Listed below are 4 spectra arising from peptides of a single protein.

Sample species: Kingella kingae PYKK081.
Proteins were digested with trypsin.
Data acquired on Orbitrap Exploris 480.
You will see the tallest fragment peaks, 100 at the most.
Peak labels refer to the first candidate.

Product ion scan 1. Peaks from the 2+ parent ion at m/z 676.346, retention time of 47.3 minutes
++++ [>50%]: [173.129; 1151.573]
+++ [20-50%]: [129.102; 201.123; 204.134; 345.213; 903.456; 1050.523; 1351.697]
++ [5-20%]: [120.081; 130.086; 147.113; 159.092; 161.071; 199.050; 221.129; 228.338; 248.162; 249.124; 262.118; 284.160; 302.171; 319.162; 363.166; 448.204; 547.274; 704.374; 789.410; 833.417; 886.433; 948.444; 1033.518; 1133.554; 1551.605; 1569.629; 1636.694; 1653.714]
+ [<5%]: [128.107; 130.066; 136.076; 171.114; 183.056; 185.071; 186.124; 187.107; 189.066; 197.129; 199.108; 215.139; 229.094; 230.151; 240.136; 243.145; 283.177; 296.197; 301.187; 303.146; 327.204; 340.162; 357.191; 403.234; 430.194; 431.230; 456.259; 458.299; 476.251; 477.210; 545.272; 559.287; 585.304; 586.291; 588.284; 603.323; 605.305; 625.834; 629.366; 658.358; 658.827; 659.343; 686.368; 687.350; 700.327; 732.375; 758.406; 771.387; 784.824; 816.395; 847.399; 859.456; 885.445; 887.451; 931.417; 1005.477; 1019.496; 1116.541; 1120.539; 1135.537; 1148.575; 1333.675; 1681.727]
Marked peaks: {"147.11": "y1 +K", "204.13": "y2 +G", "319.16": "y3 +D", "448.20": "y4 +E", "547.27": "y5 +V", "789.41": "y7 +NK", "903.46": "y8 +N", "1050.52": "y9 +F", "1151.57": "y10 +T", "201.12": "b2 +TV", "302.17": "b3 +T", "129.10": "y1-H2O", "130.09": "y1-NH3", "186.12": "y2-H2O", "187.11": "y2-NH3", "430.19": "y4-H2O", "885.45": "y8-H2O", "886.43": "y8-NH3", "1133.55": "y10-H2O", "284.16": "b3-H2O", "431.23": "b4-H2O", "545.27": "b5-H2O", "173.13": "a2", "221.13": "internal TF-CO", "229.09": "internal NN", "243.15": "internal NK", "249.12": "internal TF", "262.12": "internal FN", "357.19": "internal NNK", "363.17": "internal TFN", "456.26": "internal NNKV", "477.21": "internal TFNN", "120.08": "imm. F"}
Candidates, best first:
1. TVTFNNKVEDGK, probability 99%

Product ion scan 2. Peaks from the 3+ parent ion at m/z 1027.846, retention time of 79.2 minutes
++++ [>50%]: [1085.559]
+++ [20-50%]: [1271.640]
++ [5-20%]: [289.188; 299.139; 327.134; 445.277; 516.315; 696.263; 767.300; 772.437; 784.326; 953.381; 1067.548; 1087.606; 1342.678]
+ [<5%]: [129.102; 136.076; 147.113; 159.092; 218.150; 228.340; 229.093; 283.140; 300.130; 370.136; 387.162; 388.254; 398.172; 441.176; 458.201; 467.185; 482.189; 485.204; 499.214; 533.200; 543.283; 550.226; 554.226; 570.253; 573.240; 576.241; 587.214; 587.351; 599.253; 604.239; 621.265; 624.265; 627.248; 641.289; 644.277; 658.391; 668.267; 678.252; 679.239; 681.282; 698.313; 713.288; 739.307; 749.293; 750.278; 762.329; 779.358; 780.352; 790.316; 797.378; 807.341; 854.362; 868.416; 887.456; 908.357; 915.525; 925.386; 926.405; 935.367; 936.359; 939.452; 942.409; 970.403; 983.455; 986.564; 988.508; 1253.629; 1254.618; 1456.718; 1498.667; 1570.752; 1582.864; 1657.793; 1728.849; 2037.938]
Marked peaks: {"147.11": "y1 +K", "218.15": "y2 +A", "289.19": "y3 +A", "388.25": "y4 +V", "445.28": "y5 +G", "516.32": "y6 +A", "587.35": "y7 +A", "658.39": "y8 +A", "772.44": "y9 +N", "887.46": "y10 +D", "988.51": "y11 +T", "1085.56": "y12 +P", "543.28": "y12²⁺", "1271.64": "y13 +W", "1342.68": "y14 +A", "1456.72": "y15 +N", "1570.75": "y16 +N", "1657.79": "y17 +S", "129.10": "y1-H2O", "1067.55": "y12-H2O", "1253.63": "y13-H2O", "1254.62": "y13-NH3", "2037.94": "y20-NH3", "229.09": "internal NN", "299.14": "internal YY-CO", "300.13": "internal NNA", "327.13": "internal YY", "387.16": "internal ASNN", "398.17": "internal YYA", "485.20": "internal YYAS", "499.21": "internal PTDNA", "570.25": "internal PTDNAA", "136.08": "imm. Y", "159.09": "imm. W"}
Candidates, best first:
1. LAGGVKSALTEYYASNNAWPTDNAAAGVAAK, probability 99%

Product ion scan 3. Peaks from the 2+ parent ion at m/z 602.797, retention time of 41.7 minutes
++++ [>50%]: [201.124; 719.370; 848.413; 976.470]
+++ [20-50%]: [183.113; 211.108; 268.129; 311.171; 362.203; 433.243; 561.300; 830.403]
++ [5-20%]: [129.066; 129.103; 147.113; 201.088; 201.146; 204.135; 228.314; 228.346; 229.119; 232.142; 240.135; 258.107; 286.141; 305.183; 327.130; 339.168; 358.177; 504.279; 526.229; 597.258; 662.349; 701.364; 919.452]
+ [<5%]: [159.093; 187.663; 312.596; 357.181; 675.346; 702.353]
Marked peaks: {"147.11": "y1 +K", "204.14": "y2 +G", "305.18": "y3 +T", "362.20": "y4 +G", "433.24": "y5 +A", "504.28": "y6 +A", "561.30": "y7 +G", "662.35": "y8 +T", "719.37": "y9 +G", "848.41": "y10 +E", "919.45": "y11 +A", "976.47": "y12 +G", "229.12": "b2 +EV", "286.14": "b3 +G", "357.18": "b4 +A", "129.10": "y1-H2O", "701.36": "y9-H2O", "830.40": "y10-H2O", "211.11": "b2-H2O", "268.13": "b3-H2O", "339.17": "b4-H2O", "201.12": "a2", "129.07": "internal GA", "201.09": "internal AE", "258.11": "internal GAE"}
Candidates, best first:
1. EVGAEGTGAAGTGK, probability 99%

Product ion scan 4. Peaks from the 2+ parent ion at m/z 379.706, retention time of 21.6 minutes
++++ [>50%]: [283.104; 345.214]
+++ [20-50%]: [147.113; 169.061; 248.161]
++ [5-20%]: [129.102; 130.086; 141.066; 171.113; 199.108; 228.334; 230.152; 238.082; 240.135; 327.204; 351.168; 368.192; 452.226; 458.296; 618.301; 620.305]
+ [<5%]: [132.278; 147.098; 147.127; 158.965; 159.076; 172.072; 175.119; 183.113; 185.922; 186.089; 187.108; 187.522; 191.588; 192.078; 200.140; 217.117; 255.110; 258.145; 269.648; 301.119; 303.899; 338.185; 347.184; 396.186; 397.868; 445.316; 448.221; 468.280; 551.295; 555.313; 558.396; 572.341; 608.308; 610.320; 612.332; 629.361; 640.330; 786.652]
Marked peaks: {"147.11": "y1 +K", "248.16": "y2 +T", "345.21": "y3 +P", "458.30": "y4 +L", "572.34": "y5 +N", "629.36": "y6 +G", "129.10": "y1-H2O", "130.09": "y1-NH3", "230.15": "y2-H2O", "327.20": "y3-H2O", "555.31": "y5-NH3", "612.33": "y6-NH3", "169.06": "b2-H2O", "283.10": "b3-H2O", "396.19": "b4-H2O", "159.08": "a2", "171.11": "internal PT-CO", "172.07": "internal GN", "199.11": "internal PT"}
Candidates, best first:
1. EGNLPTK, probability 99%

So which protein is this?
PilA1 (pilA1, B6SE73).

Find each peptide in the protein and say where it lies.
LAGGVKSALTEYYASNNAWPTDNAAAGVAAK (46-76), EVGAEGTGAAGTGK (88-101), TVTFNNKVEDGK (103-114), EGNLPTK (134-140).

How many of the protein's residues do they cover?
The protein has 156 residues and they cover 64 of them (41%).